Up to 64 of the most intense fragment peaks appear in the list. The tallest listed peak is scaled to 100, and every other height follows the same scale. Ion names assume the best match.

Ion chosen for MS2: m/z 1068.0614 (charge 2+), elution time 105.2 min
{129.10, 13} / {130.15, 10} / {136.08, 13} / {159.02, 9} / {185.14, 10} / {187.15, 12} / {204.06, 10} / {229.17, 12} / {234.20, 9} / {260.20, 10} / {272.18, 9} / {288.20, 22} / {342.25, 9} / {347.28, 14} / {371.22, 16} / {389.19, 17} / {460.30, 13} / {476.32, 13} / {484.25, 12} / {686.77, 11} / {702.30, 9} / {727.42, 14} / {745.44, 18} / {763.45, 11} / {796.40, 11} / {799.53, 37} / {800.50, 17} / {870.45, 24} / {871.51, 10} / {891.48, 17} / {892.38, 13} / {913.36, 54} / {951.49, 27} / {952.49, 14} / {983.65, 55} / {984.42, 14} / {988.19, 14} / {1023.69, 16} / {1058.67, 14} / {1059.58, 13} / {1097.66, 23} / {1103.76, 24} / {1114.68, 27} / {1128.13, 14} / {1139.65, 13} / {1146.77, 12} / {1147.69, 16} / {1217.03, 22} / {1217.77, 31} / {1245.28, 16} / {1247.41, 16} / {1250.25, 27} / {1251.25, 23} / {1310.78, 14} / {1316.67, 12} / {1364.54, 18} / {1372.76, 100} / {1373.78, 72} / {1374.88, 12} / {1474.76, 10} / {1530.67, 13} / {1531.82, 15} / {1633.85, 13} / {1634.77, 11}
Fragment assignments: y1-H2O 129.10 | Y immonium 136.08 | W immonium 159.02 | y2 234.20 | a2 260.20 | b2 288.20 | y3 347.28 | b3-H2O 371.22 | b3 389.19 | y4 460.30 | b4-H2O 484.25 | b7-H2O 745.44 | b7 763.45 | y7 799.53 | y7 iso1 800.50 | y8 870.45 | y8 iso1 871.51 | y9 983.65 | y10 1146.77 | y12 1372.76 | y12 iso1 1373.78 | y15 1633.85 | y15 iso1 1634.77
Possible sequences:
1. TWTLCGTPEYLAPEIILSK (99%)
Molecular formula: C99H155N21O29S
Calculated mass: 2134.1020 Da
Error: +2.9 ppm
Share of listed intensity explained: 44%
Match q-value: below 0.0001

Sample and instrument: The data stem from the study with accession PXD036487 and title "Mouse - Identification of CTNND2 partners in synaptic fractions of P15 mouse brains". The sample under study is from Mus musculus. Proteins were digested with trypsin. Fragment spectra were generated by HCD and measured on Orbitrap Fusion. Low-resolution MS/MS; allow 0.5 m/z on fragment masses.